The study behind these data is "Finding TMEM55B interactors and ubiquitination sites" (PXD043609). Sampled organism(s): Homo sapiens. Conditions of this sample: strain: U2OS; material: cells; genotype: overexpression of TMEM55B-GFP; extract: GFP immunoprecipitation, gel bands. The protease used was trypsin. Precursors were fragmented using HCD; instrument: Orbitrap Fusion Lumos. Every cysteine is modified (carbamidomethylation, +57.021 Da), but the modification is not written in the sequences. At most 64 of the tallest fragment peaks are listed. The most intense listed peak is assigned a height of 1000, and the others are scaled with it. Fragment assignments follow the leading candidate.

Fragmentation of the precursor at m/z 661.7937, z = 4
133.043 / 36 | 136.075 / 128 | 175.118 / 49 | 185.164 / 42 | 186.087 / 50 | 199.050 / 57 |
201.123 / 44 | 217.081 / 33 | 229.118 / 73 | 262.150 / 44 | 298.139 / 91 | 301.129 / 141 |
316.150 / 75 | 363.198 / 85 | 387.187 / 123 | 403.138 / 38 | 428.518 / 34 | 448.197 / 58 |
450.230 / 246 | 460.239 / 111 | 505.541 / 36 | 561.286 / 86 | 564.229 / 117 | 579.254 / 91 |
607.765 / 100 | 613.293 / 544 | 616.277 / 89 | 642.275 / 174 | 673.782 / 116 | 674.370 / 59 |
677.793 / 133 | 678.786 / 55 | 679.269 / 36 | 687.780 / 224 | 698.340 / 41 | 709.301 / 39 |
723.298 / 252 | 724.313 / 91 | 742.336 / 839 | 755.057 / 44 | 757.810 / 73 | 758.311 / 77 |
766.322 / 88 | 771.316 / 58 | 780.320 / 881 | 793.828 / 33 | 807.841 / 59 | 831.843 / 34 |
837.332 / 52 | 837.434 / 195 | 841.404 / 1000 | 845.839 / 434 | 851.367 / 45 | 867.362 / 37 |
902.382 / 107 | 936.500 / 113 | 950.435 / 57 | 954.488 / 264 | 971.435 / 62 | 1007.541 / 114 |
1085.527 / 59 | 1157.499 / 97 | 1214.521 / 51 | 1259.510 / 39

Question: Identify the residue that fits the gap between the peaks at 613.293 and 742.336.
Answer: Peak-to-peak difference 129.043; matches glutamate (E), residue mass 129.043.

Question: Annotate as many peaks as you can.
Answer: y1 = 175.118 | y2 = 262.150 | y3 = 363.198 | y4 = 450.230 | y5 = 613.293 | y6 = 742.336 | y7 = 841.404 | y8 = 954.488 | y9 = 1085.527 | b2 = 301.129 | b3 = 448.197 | b4 = 561.286 | b5 = 698.340 | b8 = 971.435 | b10 = 1157.499 | b10++ = 579.254 | b11 = 1214.521 | b11++ = 607.765 | b12++ = 687.780 | b13++ = 723.298 | b14++ = 780.320 | b15++ = 845.839 | b15+++ = 564.229 | b16++ = 902.382 | b14-H2O++ = 771.316 | b15-NH3++ = 837.332 | int. AN = 186.087 | int. VE-CO = 201.123 | int. VE = 229.118 | int. GCAN = 403.138 | imm. C(cam) = 133.043 | imm. Y = 136.075

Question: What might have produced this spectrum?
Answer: YHFLHSADGEGCANMLVEYSTSR, 99%

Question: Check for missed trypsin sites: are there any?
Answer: It has none.

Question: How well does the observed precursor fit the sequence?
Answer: Using the theoretical m/z of 661.7943, one obtains an error of -1.0 ppm.